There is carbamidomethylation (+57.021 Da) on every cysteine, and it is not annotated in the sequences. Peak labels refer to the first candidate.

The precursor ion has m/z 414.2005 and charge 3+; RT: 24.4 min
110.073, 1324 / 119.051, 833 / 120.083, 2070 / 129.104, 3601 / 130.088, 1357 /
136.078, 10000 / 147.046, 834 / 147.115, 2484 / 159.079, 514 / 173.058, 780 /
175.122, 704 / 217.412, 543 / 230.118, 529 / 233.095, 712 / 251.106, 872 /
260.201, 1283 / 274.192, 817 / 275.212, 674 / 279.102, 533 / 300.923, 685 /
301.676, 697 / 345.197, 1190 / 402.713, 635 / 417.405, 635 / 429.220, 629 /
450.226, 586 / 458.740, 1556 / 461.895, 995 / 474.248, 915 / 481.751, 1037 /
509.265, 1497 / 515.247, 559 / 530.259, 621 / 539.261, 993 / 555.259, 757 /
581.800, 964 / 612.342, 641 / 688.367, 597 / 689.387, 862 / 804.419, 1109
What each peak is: y1 147.115; y2 260.201; y6 689.387; y6²⁺ 345.197; y7 804.419; y7²⁺ 402.713; y9²⁺ 481.751; y10²⁺ 539.261; b2 279.102; y1-H2O 129.104; y1-NH3 130.088; y10-H2O²⁺ 530.259; a2 251.106; internal GT 159.079; internal DG 173.058; imm Y 136.078
Leading candidate: YDGTN[Deamidated]DKGEIK
Chance of being right: 0.80
Could also be: YDGTN[Deamidated]DKGELK (0.15)
Mass alone cannot separate the I and L versions.

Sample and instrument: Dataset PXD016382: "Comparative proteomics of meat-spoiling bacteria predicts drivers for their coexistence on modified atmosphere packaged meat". The digest was prepared with trypsin. Fragment spectra were generated by HCD and measured on Q Exactive HF-X.